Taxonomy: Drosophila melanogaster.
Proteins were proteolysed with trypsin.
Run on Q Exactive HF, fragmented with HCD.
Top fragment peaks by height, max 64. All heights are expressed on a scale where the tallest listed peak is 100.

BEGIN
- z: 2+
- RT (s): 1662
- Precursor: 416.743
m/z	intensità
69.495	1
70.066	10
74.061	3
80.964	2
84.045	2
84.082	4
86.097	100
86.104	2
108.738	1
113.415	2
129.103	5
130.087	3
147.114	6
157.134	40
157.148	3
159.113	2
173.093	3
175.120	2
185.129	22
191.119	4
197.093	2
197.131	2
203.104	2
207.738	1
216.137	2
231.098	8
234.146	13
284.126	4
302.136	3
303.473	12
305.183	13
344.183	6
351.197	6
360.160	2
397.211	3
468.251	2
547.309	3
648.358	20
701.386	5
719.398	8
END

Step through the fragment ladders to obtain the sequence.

The uncharged mass of the precursor at m/z 416.743 (2+) is 831.471 Da.

The y ions, taken from the C-terminus, build up from water plus a proton (19.018):
y1 147.114: +128.096 = K
y2 234.146: +87.032 = S
y3 305.183: +71.037 = A
y5 547.309: +242.126 = a gap, perhaps E + L/I, or K + N
y6 648.358: +101.049 = T
y7 719.398: +71.040 = A
What remains between the final y ion and the whole peptide (MH+)? 113.08 = L/I

So far the sequence reads LAT[gap 242.126]ASK, with masses in place of the unread parts. L stands for leucine or isoleucine, which have the same mass.

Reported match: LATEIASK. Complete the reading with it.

The gap of 242.126 is EI, calculated 242.127.
Whole peptide: calculated 831.470 Da, measured 831.471.

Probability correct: 99%
Peak labels:
74.061 T immonium
84.045 E-H2O immonium
84.082 K-NH3 immonium
86.097 L/I immonium
129.103 y1-H2O
130.087 y1-NH3
147.114 y1
157.134 a2
173.093 internal-AT
185.129 b2
203.104 internal-TE-CO
216.137 y2-H2O
231.098 internal-TE
234.146 y2
284.126 internal-ATE-H2O
302.136 internal-ATE
305.183 y3
344.183 internal-TEI
351.197 y7-H2O(2+)
397.211 b4-H2O
547.309 y5
648.358 y6
701.386 y7-H2O
719.398 y7